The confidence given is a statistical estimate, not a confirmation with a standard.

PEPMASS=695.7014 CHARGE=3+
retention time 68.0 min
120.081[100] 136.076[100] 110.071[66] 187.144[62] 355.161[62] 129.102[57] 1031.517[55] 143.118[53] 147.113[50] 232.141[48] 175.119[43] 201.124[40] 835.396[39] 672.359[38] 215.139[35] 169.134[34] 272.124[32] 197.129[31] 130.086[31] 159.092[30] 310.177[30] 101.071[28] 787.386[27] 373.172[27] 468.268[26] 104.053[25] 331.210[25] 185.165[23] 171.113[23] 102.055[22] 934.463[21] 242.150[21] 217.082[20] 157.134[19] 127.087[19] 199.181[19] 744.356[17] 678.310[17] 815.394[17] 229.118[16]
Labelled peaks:
102.055  Imm-E
120.081  Imm-F
129.102  a2
175.119  y1
272.124  internal GVD
835.396  y7
934.463  y8
1031.517  y9
Best candidate: VGVDSVLVADVPVEESAPFR
Confidence in the match: weak

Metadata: Enzyme used for proteolysis: trypsin. Fragmentation type: HCD.